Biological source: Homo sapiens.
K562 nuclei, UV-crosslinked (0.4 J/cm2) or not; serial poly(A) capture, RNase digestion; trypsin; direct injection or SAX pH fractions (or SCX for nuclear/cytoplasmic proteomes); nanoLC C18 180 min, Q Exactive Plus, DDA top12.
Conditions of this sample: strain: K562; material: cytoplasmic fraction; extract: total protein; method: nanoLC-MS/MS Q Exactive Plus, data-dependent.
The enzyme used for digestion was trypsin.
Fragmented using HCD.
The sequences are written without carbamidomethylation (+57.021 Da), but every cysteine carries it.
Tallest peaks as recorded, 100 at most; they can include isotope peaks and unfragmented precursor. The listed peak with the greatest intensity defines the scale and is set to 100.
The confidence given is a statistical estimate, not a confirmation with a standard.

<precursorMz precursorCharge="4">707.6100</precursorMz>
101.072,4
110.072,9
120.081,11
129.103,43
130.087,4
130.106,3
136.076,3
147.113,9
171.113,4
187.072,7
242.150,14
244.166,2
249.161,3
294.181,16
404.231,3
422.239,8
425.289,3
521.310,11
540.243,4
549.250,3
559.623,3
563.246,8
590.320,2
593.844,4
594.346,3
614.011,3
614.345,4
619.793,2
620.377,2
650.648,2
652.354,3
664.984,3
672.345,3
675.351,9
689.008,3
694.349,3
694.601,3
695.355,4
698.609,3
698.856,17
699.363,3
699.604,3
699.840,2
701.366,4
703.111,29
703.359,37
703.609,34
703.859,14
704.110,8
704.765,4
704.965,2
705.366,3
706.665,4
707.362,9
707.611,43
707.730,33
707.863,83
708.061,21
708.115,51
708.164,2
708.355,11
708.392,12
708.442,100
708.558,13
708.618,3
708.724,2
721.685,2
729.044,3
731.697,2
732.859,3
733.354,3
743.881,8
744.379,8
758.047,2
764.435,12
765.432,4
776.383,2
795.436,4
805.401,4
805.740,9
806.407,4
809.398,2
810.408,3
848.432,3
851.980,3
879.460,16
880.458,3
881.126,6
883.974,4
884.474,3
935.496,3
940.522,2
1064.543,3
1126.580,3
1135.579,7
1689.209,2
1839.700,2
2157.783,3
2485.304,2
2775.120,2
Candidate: EGVKTENN[Deamidated]DHINLKVAGQDGSVVQFK
How sure: uncertain
Other candidates: EGVKTEN[Deamidated]NDHINLKVAGQDGSVVQFK, uncertain
Fragment assignments (best match): Imm-Q (101.07), Imm-H (110.07), Imm-F (120.08), y1-H2O (129.10), y1-NH3 (130.09), y1-H2O isotope (130.11), y1 (147.11), internal VA (171.11), b2 (187.07), y2 (294.18), y3-H2O (404.23), y3 (422.24), y4 (521.31), b10²⁺ (563.25), y17³⁺ (614.01), y17³⁺ isotope (614.35), b11²⁺ (619.79), y5 (620.38), y18³⁺ (652.35), y25⁴⁺ (675.35), p-H2O⁴⁺ (703.11), p-NH3⁴⁺ (703.36), p-NH3⁴⁺ isotope (703.61), p-NH3⁴⁺ 2nd isotope (703.86), p-NH3⁴⁺ 3rd isotope (704.11), p⁴⁺ (707.61), p⁴⁺ isotope (707.86), p⁴⁺ 2nd isotope (708.12), y7 (764.44), y7 isotope (765.43), y15²⁺ (795.44), y22³⁺ (805.40), y22³⁺ isotope (805.74), y16²⁺ (851.98), y8 (879.46), y8 isotope (880.46), y24³⁺ (881.13), y10 (1064.54), y11 (1135.58)